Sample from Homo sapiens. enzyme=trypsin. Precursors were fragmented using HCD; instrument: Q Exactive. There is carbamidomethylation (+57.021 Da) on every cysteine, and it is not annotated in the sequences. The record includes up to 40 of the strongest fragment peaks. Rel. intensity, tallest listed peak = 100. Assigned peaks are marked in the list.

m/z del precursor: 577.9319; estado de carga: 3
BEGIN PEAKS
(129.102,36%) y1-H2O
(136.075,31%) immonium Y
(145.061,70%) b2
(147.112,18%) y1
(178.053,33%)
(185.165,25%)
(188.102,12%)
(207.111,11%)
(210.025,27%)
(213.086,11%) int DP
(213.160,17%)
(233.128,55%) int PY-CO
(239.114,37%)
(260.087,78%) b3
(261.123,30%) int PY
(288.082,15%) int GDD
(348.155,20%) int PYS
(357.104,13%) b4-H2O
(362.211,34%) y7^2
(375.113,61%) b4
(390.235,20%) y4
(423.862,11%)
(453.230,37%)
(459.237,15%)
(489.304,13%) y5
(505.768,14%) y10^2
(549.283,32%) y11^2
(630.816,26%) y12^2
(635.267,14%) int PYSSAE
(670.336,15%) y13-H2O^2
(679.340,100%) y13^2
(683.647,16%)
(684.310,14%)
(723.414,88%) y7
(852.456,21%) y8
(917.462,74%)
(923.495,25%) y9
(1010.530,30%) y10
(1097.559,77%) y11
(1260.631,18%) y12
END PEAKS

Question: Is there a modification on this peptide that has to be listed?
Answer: Nope.

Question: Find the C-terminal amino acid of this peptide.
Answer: K = lysine.

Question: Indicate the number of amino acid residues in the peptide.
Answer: 17 residues in total.

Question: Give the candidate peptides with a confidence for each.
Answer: SGDDPYSSAEPHVSGVK (very strong, 99%)

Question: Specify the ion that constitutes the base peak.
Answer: Peak at m/z 679.340, assigned y13^2: the last 13 residues (PYSSAEPHVSGVK), charge 2+.

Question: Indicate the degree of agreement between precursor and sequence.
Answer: Against the calculated m/z of 577.9322, the error is -0.5 ppm.